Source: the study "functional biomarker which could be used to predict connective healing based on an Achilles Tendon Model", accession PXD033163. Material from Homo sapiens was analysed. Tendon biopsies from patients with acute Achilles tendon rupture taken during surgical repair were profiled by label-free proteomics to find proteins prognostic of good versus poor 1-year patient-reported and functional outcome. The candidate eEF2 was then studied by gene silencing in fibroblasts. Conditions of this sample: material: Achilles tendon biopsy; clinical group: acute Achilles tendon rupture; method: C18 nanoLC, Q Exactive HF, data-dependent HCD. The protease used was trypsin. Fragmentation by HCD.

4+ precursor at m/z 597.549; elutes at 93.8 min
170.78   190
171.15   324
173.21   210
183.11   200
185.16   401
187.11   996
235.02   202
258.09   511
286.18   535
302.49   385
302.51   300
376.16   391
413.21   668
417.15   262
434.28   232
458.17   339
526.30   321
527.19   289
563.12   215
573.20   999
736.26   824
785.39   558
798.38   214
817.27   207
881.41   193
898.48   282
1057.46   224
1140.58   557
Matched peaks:
m/z 413.21: y3 +HEK
m/z 526.30: y4 +L
m/z 785.39: y6 +C[+57.0215]V
m/z 898.48: y7 +L
m/z 1140.58: y9 +NQ
m/z 258.09: b2 +PC[+57.0215]
m/z 458.17: b4 +AE
m/z 573.20: b5 +D
m/z 736.26: b6 +Y
m/z 187.11: int SV
m/z 286.18: int SVV
Match: PC[+57.0215]AEDYLSVVLNQLC[+57.0215]VLHEK - 90%
Modified residues: carbamidomethylation on C2 and carbamidomethylation on C15
Formula: C104H167N27O33S2
Monoisotopic mass: 2386.1661 Da
Intensity explained: 60%
Cleavages seen: 9 of 19
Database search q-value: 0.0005
Protein: Albumin (ALB, P02768)
Residues: 471-490
Specificity: one end was not made by the enzyme
Residues the ladder does not order: P1-C2, A3-E4, L7-L11, N12-Q13, C15-V16, H18-K20